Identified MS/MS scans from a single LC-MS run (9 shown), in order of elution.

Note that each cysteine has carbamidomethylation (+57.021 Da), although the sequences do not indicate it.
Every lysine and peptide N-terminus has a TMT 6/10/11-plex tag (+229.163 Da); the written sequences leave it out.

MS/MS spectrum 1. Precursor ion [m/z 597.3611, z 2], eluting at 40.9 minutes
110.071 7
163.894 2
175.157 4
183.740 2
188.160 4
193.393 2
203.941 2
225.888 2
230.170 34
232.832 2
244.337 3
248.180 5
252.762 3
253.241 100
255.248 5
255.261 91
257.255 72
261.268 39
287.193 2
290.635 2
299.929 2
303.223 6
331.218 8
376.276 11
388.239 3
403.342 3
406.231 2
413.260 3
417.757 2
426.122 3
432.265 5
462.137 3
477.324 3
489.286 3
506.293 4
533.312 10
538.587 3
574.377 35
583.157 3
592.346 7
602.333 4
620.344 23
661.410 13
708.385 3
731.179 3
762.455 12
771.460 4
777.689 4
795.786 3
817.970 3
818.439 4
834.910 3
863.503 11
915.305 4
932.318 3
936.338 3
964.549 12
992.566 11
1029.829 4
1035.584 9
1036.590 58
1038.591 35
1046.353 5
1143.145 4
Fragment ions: 574.377 y_3, 230.170 cleaved tag, 620.344 b_4, 661.410 y_4, 762.455 y_5, 376.276 y_1, 863.503 y_6, 533.312 b_3, 331.218 b_1, 592.346 a_4, 303.223 a_1, 432.265 b_2, 818.439 b_6, 602.333 b_4-18, 477.324 y_2
Proposed sequence: TTTSPTK
Confidence in the match: secure
Precursor mass error: +0.6 ppm
Matched intensity: 25%

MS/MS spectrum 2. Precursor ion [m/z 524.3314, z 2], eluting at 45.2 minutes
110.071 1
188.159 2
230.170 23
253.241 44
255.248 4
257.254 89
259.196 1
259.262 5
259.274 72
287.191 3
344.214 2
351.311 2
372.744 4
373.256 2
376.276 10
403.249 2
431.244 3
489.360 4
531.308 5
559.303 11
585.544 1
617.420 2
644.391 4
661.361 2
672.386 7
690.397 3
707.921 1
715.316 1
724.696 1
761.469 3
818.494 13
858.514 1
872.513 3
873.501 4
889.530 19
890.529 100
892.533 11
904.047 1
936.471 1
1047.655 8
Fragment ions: 230.170 cleaved tag, 559.303 b_5, 376.276 y_1, 1047.655 p, 672.386 b_6, 531.308 a_5, 644.391 a_6, 489.360 y_2, 761.469 y_6, 287.191 b_1, 431.244 b_3, 403.249 a_3, 617.420 y_4, 344.214 b_2, 259.196 a_1
Proposed sequence: GGSAGLK
Confidence in the match: probable
Precursor mass error: -0.7 ppm
Matched intensity: 19%
Organism: Mytilus galloprovincialis

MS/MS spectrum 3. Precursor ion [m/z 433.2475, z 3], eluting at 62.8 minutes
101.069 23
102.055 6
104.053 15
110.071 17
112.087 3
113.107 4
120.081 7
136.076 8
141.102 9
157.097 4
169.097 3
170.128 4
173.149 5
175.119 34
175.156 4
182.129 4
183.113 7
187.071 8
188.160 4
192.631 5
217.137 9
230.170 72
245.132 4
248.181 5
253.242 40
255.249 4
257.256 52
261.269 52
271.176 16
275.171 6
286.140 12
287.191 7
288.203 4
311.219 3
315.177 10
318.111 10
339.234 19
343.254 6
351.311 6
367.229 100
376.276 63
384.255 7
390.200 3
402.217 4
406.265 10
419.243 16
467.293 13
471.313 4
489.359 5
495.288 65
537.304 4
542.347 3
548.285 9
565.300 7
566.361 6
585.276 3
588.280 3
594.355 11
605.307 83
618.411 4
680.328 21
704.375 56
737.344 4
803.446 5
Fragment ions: 367.229 b_1, 605.307 y_5, 230.170 cleaved tag, 495.288 b_2, 704.375 y_6, 175.119 y_1, 101.069 Q immonium, 339.234 a_1, 110.071 H immonium, 271.176 y_2-17, 419.243 y_3, 104.053 M immonium, 467.293 a_2, 286.140 internal-VGE, 594.355 b_3, 318.111 internal-GEM, 217.137 internal-ML-28, 548.285 y_4, 187.071 internal-GE, 566.361 a_3, 102.055 E immonium, 803.446 y_7, 288.203 y_2, 402.217 y_3-17, 157.097 internal-VG, 245.132 internal-ML, 588.280 y_5-17, 112.087 R-17 immonium
Proposed sequence: HQVVGEMLR
Confidence in the match: secure
Precursor mass error: +2.4 ppm
Matched intensity: 62%
Organism: Mytilus galloprovincialis

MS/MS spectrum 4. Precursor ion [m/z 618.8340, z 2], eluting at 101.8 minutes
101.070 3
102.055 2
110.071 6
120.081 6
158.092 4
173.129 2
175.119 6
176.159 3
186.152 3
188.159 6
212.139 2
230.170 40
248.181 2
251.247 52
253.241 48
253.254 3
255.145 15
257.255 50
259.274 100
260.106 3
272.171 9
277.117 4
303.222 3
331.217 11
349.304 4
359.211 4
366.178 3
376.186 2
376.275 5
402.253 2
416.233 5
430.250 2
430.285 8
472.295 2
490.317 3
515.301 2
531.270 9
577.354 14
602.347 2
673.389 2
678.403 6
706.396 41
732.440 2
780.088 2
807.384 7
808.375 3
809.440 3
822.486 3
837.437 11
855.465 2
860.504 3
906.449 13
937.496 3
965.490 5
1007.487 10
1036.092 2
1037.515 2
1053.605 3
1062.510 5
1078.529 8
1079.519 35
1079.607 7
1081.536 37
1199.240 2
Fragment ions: 706.396 b_4, 230.170 cleaved tag, 255.145 y_2-17, 577.354 b_3, 906.449 y_7, 837.437 b_5, 331.217 b_1, 272.171 y_2, 531.270 y_4, 430.285 b_2, 807.384 y_6, 175.119 y_1, 678.403 a_4, 120.081 F immonium, 965.490 b_6, 158.092 y_1-17, 937.496 a_6, 101.070 Q immonium, 809.440 a_5, 303.222 a_1, 376.186 internal-VFE, 102.055 E immonium
Proposed sequence: TVFEMQPR
Confidence in the match: secure
Precursor mass error: -0.1 ppm
Matched intensity: 33%

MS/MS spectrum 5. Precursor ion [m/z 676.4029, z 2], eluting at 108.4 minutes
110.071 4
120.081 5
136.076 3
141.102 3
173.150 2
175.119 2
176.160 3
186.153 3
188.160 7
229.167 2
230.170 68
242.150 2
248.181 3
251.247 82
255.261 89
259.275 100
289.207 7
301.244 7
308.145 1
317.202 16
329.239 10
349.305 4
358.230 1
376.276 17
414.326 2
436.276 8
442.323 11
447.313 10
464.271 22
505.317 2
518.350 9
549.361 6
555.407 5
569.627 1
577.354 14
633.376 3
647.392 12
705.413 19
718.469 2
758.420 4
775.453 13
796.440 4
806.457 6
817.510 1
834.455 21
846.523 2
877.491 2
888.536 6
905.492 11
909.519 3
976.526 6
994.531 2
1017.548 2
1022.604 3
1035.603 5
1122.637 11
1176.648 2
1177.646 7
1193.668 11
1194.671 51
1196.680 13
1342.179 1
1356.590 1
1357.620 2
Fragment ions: 230.170 cleaved tag, 464.271 b_2, 834.455 b_5, 705.413 b_4, 376.276 y_1, 317.202 b_1, 577.354 b_3, 775.453 y_5, 647.392 y_4, 905.492 b_6, 447.313 y_2, 518.350 y_3, 436.276 a_2, 289.207 a_1, 549.361 a_3, 888.536 y_6, 976.526 b_7, 806.457 a_5, 1035.603 y_7, 120.081 F immonium, 758.420 y_5-17
Proposed sequence: SFLQEAAK
Confidence in the match: secure
Precursor mass error: -0.0 ppm
Matched intensity: 38%
Organism: Mytilus galloprovincialis

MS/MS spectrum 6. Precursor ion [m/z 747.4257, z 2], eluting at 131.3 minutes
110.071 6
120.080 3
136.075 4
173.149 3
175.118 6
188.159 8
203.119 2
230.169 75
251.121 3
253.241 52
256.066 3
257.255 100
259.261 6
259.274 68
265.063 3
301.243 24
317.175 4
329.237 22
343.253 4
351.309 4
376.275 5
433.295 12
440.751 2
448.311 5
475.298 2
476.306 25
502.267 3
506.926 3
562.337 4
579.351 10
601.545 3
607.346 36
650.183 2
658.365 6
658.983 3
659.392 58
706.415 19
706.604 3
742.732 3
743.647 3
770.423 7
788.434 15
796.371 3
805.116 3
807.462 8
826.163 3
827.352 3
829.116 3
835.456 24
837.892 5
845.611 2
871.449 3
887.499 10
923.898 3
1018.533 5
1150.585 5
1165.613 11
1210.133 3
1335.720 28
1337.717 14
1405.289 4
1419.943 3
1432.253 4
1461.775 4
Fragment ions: 230.169 cleaved tag, 659.392 y_4, 607.346 b_3, 476.306 b_2, 301.243 a_1, 835.456 b_5, 329.237 b_1, 706.415 b_4, 788.434 y_5, 433.295 y_2, 1165.613 y_8, 579.351 a_3, 887.499 y_6, 807.462 a_5, 770.423 y_5-18, 376.275 y_1, 1018.533 y_7, 448.311 a_2, 562.337 y_3, 120.080 F immonium
Proposed sequence: VFMVEPEGK
Confidence in the match: secure
Precursor mass error: +0.2 ppm
Matched intensity: 49%
Organism: Mytilus galloprovincialis

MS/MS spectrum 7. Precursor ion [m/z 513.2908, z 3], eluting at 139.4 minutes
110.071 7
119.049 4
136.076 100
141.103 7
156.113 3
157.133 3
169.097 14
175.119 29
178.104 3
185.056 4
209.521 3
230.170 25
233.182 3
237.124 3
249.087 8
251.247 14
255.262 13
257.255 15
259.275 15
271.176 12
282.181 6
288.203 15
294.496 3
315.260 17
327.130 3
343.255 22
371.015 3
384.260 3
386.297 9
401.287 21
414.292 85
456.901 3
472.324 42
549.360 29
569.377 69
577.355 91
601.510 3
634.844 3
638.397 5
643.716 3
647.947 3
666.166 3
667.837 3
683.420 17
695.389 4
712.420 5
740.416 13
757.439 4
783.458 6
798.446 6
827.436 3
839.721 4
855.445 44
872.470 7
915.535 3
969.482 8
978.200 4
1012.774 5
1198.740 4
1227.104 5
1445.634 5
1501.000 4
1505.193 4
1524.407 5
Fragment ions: 136.076 Y immonium, 577.355 b_3, 414.292 b_2, 569.377 y_5, 855.445 b_5, 472.324 y_4, 175.119 y_1, 549.360 a_3, 230.170 cleaved tag, 343.255 b_1, 401.287 y_3, 683.420 y_6, 315.260 a_1, 288.203 y_2, 169.097 internal-PA, 740.416 b_4, 271.176 y_2-17, 386.297 a_2, 969.482 b_6, 141.103 internal-PA-28, 282.181 internal-PAI, 798.446 y_7, 712.420 a_4, 327.130 internal-DNP, 384.260 y_3-17
Proposed sequence: LAYYDNPAILR
Confidence in the match: secure
Precursor mass error: +0.2 ppm
Matched intensity: 78%
Organism: Mytilus galloprovincialis

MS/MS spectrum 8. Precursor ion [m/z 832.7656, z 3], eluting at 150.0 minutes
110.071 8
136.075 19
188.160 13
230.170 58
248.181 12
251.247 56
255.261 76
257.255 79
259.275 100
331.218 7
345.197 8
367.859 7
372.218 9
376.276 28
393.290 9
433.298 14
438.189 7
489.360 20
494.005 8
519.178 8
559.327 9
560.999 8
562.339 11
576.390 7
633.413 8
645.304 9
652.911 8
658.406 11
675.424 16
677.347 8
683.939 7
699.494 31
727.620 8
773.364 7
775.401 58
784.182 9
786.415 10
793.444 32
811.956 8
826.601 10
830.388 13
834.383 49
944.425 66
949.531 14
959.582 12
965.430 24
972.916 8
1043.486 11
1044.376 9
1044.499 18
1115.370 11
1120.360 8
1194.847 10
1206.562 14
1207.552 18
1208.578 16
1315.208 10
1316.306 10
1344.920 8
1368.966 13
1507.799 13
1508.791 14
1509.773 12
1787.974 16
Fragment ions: 944.425 b_7, 230.170 cleaved tag, 793.444 y_5, 376.276 y_1, 489.360 y_2, 136.075 Y immonium, 1206.562 b_9, 949.531 y_7, 830.388 b_6, 1043.486 b_8, 645.304 b_4, 633.413 y_4, 773.364 b_5, 576.390 y_3
Proposed sequence: ADNDQGNVYLVEGVCGSLK
Confidence in the match: secure
Precursor mass error: +0.7 ppm
Matched intensity: 25%

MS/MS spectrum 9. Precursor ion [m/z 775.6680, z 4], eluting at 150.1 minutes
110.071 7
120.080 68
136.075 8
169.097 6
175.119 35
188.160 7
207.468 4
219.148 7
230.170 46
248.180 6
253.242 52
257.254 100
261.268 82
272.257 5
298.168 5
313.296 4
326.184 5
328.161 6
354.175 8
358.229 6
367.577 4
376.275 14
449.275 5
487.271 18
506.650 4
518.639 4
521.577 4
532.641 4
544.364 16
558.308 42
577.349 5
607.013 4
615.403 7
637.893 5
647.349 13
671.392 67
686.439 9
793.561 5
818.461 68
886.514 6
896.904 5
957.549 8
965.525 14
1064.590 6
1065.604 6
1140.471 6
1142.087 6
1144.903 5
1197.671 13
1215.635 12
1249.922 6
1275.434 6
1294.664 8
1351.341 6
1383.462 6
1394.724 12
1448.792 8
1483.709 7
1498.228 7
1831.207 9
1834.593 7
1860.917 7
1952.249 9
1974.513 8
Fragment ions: 120.080 F immonium, 818.461 b_5, 671.392 b_4, 230.170 cleaved tag, 558.308 b_3, 175.119 y_1, 487.271 b_2, 965.525 b_6, 647.349 y_5, 1448.792 y_10, 358.229 b_1, 1064.590 b_7
Proposed sequence: QEAIFFVAGTSRDEVEKSPFVER
Confidence in the match: probable
Precursor mass error: -0.4 ppm
Matched intensity: 41%
Organism: Mytilus galloprovincialis

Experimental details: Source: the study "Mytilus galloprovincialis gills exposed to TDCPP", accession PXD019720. Organism: Mytilus galloprovincialis. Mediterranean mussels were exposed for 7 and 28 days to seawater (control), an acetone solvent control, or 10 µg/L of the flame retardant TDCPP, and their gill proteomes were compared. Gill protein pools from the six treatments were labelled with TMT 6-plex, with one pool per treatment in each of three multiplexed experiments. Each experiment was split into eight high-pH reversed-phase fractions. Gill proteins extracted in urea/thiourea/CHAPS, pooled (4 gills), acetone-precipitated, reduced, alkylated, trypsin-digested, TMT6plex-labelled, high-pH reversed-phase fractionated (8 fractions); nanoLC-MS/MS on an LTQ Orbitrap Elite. Digestion of the proteins employed trypsin. MS instrument: LTQ Orbitrap Elite.